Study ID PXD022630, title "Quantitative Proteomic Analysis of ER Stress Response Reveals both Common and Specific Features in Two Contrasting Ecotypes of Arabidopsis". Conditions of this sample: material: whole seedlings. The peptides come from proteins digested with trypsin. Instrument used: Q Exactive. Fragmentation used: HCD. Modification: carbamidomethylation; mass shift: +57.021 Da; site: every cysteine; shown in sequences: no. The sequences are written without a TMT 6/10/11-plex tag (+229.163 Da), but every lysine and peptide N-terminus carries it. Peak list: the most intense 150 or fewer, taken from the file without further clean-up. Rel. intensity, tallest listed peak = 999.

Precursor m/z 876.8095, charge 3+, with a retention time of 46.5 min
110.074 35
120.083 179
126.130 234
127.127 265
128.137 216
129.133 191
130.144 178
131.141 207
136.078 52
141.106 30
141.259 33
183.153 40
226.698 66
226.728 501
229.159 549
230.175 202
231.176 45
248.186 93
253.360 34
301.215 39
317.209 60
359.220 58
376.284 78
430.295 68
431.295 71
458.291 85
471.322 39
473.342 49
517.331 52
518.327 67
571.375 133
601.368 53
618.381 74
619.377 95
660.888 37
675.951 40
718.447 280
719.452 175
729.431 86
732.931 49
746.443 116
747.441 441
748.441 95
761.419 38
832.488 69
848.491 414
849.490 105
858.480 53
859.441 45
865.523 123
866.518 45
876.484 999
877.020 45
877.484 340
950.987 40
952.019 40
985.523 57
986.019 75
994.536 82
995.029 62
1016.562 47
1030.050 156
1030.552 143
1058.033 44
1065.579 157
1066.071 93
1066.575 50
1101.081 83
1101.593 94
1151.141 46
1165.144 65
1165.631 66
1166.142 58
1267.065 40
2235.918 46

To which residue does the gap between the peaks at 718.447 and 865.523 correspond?
The gap equals 147.076 and corresponds to phenylalanine (F), which has a residue mass of 147.068.

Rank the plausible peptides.
EVLFFPAMRPPQEESAAAQAPL (prob. 0.99)

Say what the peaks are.
120.083 imm(F), 126.130 tag reporter, 127.127 tag reporter, 128.137 tag reporter, 129.133 tag reporter, 130.144 tag reporter, 131.141 tag reporter, 229.159 y2+, 230.175 tag ion, 231.176 tag ion 13C, 359.220 b1+, 430.295 a2+, 458.291 b2+, 571.375 b3+, 660.888 b9++, 718.447 b4+, 719.452 b4+ 13C, 865.523 b5+, 866.518 b5+ 13C, 985.523 b15-H2O++, 986.019 b15-NH3++, 994.536 b15++, 995.029 b15++ 13C, 1030.050 b16++, 1030.552 b16++ 13C, 1065.579 b17++, 1066.071 b17++ 13C, 1066.575 b17++ 13C2, 1101.081 b18++, 1101.593 b18++ 13C, 1165.144 b19++, 1165.631 b19++ 13C, 1166.142 b19++ 13C2

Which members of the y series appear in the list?
y2.

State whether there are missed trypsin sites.
No missed cleavages.